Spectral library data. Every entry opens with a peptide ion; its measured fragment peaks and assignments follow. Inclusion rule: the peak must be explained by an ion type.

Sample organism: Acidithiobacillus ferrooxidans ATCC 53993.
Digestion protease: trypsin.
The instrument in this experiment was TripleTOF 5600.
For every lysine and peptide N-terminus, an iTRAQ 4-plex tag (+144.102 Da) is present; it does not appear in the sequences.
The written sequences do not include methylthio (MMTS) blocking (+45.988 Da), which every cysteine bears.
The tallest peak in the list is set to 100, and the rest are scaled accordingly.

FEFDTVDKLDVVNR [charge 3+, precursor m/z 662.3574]
120.082 32 imm. F
145.110 38 tag ion
175.120 21 y1
249.122 23 internal EF-CO
264.184 11 a1
272.136 25 y2-NH3
277.119 18 internal EF
289.163 13 y2
292.179 22 b1
371.203 11 y3-NH3
388.234 21 y3
393.230 12 a2
421.223 28 b2
470.270 8 y4-NH3
487.296 100 y4
501.312 37 internal DKL
540.289 15 a3
568.287 21 b3
585.305 12 y5-NH3
588.347 8 internal TVDK
600.378 16 internal VDKL
602.323 32 y5
616.345 29 internal DKLD
683.312 63 b4
715.412 48 y6
766.346 13 b5-H2O
784.366 12 b5
987.605 79 y7
998.447 21 b7
1102.631 30 y8
1201.702 13 y9
1270.650 11 b8
1302.748 32 y10
1417.778 24 y11
1498.757 27 b10
1564.833 17 y12
1597.844 10 b11
1693.883 19 y13
Certainty: 0.99

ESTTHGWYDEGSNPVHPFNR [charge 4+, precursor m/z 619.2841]
110.072 46 imm. H
136.076 10 imm. Y
159.090 11 imm. W
175.119 14 y1
246.156 12 a1
272.137 13 y2-NH3
274.155 11 b1
359.168 8 internal PFN
379.182 23 b6(2+)
436.234 9 y3
444.222 17 b3-H2O
462.232 13 b3
472.226 11 b7(2+)
516.256 23 y4-NH3
533.282 100 y4
545.280 27 b4-H2O
563.278 27 b4
670.340 54 y5
672.345 17 a5
682.341 9 b5-H2O
700.337 14 b5
757.354 24 b6
769.420 11 y6
866.466 24 y7
943.434 13 b7
1106.510 11 b8
1124.560 9 y10
1221.526 27 b9
1350.561 9 b10
1476.603 21 b12-H2O
1608.653 8 b13
Certainty: 0.99

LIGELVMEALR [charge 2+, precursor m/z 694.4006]
145.110 43 tag ion
175.118 19 y1
230.202 26 a1
258.194 26 b1
300.157 18 internal IGE
428.295 11 b3
557.336 30 b4
619.315 19 y5
670.428 37 b5
769.497 19 b6
831.484 32 y7
960.505 14 y8
1017.538 100 y9
1130.624 87 y10
1387.812 75 precursor
Certainty: 0.99